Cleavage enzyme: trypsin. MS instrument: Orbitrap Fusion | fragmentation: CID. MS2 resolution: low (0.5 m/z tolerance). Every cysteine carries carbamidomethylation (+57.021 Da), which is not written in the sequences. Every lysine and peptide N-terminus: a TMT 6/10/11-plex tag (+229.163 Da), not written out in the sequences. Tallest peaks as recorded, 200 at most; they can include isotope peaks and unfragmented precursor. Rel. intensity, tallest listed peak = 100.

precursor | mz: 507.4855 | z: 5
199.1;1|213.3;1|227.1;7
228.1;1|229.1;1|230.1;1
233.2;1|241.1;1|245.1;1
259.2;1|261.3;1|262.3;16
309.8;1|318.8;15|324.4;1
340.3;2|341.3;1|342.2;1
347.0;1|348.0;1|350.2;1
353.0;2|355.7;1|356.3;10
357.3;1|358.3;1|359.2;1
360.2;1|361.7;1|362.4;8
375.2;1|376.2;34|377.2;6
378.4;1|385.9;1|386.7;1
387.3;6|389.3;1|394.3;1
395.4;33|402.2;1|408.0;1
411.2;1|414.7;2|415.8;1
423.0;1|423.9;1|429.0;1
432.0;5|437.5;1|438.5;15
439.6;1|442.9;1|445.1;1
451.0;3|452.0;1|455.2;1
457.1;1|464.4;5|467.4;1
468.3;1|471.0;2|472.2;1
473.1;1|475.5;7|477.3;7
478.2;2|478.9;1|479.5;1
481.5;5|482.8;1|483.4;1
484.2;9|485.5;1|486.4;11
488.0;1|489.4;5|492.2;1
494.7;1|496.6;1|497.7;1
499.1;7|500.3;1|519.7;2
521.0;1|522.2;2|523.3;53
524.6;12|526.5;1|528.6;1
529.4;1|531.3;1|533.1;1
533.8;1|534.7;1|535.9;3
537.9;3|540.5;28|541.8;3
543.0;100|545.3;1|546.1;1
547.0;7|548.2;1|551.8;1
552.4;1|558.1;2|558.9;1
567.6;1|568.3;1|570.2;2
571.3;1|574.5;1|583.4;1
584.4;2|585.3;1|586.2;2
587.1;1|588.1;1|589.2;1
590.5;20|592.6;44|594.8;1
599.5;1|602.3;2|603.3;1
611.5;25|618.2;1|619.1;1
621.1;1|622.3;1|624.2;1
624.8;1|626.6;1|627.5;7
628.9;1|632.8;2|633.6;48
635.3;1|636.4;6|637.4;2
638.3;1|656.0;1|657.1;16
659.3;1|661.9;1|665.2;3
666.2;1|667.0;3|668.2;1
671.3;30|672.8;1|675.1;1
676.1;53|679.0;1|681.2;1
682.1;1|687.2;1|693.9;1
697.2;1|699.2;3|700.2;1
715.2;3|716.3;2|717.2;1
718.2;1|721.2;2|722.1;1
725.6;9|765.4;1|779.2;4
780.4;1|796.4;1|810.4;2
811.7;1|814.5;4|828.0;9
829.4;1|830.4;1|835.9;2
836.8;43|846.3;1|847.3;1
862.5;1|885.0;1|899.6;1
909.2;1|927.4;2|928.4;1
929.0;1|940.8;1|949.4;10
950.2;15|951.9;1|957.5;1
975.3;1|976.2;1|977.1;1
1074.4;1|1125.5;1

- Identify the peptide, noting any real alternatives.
  * EGKPTIVEEDDPELFK (prob. 0.99)

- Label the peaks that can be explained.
  376.2 y1+; 523.3 y2+; 262.3 y2++; 636.4 y3+; 318.8 y3++; 432.0 y5++; 489.4 y6++; 547.0 y7++; 611.5 y8++; 676.1 y9++; 725.6 y10++; 387.3 b3++; 486.4 b5++; 543.0 b6++; 592.6 b7++; 657.1 b8++; 779.2 b10++; 836.8 b11++; 949.4 b13++; 667.0 y9-H2O++; 377.2 y1+ iso1; 637.4 y3+ iso1

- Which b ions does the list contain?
  b3, b5, b6, b7, b8, b10, b11 and b13.

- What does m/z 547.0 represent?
  m/z 547.0 is labelled y7++, which refers to the last 7 residues (DDPELFK), charge 2+.

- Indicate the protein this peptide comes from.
  DnaJ homolog subfamily C member 8 (DNAJC8, O75937), residues 144 to 159.